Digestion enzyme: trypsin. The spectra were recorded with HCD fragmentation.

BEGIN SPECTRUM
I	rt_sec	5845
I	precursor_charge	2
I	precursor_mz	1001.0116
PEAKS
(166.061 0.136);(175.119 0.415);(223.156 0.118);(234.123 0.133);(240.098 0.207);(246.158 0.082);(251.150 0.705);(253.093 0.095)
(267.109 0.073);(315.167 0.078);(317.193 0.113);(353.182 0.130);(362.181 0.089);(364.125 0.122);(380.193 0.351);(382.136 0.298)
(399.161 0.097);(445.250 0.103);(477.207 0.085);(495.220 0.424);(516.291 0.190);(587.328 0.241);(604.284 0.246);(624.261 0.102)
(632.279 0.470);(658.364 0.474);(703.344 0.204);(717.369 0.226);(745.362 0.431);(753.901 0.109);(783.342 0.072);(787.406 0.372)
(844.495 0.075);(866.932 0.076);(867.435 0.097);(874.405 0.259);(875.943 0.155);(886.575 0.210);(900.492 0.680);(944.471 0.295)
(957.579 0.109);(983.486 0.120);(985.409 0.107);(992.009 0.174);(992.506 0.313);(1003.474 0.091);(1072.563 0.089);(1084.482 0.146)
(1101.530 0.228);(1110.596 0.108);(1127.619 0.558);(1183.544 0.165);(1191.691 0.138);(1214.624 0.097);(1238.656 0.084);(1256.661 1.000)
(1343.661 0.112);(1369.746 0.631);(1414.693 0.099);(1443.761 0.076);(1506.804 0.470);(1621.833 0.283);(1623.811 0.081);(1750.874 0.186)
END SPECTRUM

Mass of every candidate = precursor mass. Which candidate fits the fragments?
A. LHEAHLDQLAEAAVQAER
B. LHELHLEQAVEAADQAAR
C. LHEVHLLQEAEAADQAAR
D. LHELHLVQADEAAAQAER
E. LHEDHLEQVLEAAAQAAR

The answer is E, LHEDHLEQVLEAAAQAAR. Matched ions (b and y): 7 for A, 10 for B, 10 for C, 7 for D and 28 for E.

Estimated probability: 0.99
Fragment assignments: 175.12 = y1, 223.16 = a2, 246.16 = y2, 251.15 = b2, 253.09 = int(DH), 267.11 = int(HE), 317.19 = y3, 362.18 = b3-18, 364.13 = int(HED-18), 380.19 = b3, 382.14 = int(HED), 445.25 = y4, 477.21 = b4-18, 495.22 = b4, 516.29 = y5, 587.33 = y6, 604.28 = a5, 632.28 = b5, 658.36 = y7, 717.37 = a6, 745.36 = b6, 753.90 = y14^2, 787.41 = y8, 866.93 = y16-18^2, 867.44 = y16-17^2, 874.41 = b7, 875.94 = y16^2, 900.49 = y9, 944.47 = y17^2, 992.01 = precursor-18^2, 992.51 = precursor-17^2, 1101.53 = b9, 1110.60 = y11-17, 1127.62 = y11, 1214.62 = b10, 1238.66 = y12-18, 1256.66 = y12, 1343.66 = b11, 1369.75 = y13, 1414.69 = b12, 1506.80 = y14, 1621.83 = y15, 1750.87 = y16